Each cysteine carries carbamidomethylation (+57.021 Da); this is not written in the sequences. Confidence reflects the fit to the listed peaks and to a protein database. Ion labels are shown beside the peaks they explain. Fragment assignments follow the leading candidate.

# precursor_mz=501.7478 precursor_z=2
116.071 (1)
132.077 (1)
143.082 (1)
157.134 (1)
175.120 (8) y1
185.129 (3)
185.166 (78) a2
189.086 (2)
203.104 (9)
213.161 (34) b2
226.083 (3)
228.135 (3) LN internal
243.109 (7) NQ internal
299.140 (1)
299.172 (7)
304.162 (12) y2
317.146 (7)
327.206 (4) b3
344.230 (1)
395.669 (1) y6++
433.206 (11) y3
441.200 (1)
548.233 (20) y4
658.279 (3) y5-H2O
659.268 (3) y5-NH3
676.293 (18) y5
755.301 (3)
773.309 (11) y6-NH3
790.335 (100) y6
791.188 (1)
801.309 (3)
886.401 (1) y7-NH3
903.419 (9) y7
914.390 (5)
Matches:
#1 VLNQDEER (confidence 99%)
Modified residues: none
Calculated monoisotopic mass: 1001.4778 Da
Explained intensity: 86%
Source protein: Ephrin type-A receptor 1 (EPHA1, P21709)
Protein positions: 485-492
Protein's organism: Homo sapiens
Neutral mass: 1001.481 Da
Residues whose order the peaks leave open: none

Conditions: The sample material stems from Homo sapiens. Peptide fragmentation: HCD.